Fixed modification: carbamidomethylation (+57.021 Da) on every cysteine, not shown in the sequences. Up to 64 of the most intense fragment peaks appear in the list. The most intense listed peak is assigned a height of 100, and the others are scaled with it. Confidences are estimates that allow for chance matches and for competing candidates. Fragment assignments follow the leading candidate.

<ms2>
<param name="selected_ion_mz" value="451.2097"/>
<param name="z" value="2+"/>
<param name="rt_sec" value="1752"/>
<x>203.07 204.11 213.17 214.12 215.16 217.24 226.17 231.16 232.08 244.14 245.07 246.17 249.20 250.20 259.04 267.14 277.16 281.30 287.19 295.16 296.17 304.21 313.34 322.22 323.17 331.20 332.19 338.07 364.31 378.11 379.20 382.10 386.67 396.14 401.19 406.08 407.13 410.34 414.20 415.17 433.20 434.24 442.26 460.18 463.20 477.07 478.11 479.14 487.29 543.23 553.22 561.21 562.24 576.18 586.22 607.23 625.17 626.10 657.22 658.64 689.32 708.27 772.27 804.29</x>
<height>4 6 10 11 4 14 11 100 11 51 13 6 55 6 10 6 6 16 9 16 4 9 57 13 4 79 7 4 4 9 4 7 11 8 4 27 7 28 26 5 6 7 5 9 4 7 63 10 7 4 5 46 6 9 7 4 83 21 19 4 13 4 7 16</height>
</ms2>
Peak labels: 244.14 -> y2, 331.20 -> y3, 478.11 -> y4, 625.17 -> y5, 313.34 -> y5²⁺, 772.27 -> y6, 386.67 -> y6²⁺, 277.16 -> b2, 226.17 -> y2-H2O, 460.18 -> y4-H2O, 607.23 -> y5-H2O, 259.04 -> b2-H2O, 406.08 -> b3-H2O, 553.22 -> b4-H2O, 249.20 -> a2, 396.14 -> a3, 407.13 -> b3-H2O 13C, 479.14 -> y4 13C, 626.10 -> y5 13C
Top candidate: EFFM(ox)SPK (prob. 0.99)
Molecular formula: C42H60N8O12S
Theoretical neutral mass: 900.4051 Da
Intensity explained: 50%
Bonds covered: 5 of 6
Source protein: Arginine transport ATP-binding protein ArtM (artM, P54537)
Order not fixed by the main ion series: P6-K7

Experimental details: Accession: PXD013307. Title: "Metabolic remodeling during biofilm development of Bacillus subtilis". The material is from Bacillus subtilis subsp. subtilis NCIB 3610 = ATCC 6051 = DSM 10. Sample conditions: strain: NCIB 3610; material: pellicle biofilm cells; time: 28 h. The digest was prepared with trypsin. The spectra were recorded with HCD fragmentation. Fragment tolerance: 0.5 m/z.